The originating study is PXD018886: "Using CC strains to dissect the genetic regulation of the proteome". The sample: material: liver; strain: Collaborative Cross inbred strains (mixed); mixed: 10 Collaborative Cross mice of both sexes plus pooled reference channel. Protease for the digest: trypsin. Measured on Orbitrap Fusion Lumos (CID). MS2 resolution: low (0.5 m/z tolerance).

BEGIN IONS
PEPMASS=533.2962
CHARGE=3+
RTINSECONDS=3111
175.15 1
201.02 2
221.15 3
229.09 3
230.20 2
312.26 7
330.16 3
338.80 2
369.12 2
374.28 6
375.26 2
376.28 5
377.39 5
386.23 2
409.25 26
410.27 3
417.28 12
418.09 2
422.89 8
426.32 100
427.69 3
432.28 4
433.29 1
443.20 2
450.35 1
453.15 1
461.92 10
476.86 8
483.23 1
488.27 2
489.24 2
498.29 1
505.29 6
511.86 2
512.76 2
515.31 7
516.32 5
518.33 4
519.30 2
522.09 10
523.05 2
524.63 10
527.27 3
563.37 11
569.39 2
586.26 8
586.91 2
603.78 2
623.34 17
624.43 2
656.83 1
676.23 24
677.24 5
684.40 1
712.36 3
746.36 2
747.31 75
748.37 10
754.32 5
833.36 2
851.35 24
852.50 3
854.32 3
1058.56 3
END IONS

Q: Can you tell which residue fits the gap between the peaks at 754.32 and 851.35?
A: A gap of 97.03 fits proline (P), residue mass 97.05.

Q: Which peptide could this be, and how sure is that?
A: (tmt)-FADIAPMTLPHR
Conf.: 0.99

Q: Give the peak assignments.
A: y3+ (409.25), y4+ (522.09), y5+ (623.34), y6+ (754.32), y7+ (851.35), y7++ (426.32), y8++ (461.92), y9++ (518.33), b3+ (563.37), b4+ (676.23), b5+ (747.31), b6++ (422.89), b11++ (712.36), y4-NH3+ (505.29), y7-H2O+ (833.36), y7-H2O++ (417.28), b8-H2O+ (1058.56), b9-H2O++ (586.26), y3+ M+1 (410.27), y4+ M+1 (523.05), y5+ M+1 (624.43), b4+ M+1 (677.24), b5+ M+1 (748.37), y7+ M+1 (852.50)

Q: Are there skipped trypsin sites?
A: No site was missed.

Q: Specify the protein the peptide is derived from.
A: Cytochrome P450, family 2, subfamily d, polypeptide 40 (Cyp2d40, Q6P8N9), residues 207 to 218.